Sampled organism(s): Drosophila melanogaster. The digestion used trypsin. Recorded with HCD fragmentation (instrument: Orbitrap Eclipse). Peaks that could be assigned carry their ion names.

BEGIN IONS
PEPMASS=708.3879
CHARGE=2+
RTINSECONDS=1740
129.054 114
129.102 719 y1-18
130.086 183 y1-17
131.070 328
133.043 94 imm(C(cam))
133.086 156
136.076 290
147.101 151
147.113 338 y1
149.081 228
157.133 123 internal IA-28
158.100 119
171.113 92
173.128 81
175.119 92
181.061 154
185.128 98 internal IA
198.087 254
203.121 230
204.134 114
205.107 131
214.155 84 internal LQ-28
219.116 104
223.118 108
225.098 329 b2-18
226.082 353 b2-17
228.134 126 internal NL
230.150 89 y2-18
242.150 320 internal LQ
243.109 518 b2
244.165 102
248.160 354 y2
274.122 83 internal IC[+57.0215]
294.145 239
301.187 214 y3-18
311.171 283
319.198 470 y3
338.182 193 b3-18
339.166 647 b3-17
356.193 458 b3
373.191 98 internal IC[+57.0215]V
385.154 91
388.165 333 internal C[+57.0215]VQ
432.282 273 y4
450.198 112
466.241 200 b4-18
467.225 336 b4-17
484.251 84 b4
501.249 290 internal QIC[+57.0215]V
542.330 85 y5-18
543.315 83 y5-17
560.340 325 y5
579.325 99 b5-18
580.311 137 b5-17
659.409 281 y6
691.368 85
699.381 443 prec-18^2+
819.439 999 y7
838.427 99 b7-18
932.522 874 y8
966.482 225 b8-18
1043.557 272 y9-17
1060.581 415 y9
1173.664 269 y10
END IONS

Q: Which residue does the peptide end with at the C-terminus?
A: That is lysine (K).

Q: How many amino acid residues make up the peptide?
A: It has 12 residues.

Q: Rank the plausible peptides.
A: QNLQIC[+57.0215]VQIATK
Confidence: 99%
Lower-ranked matches: n/a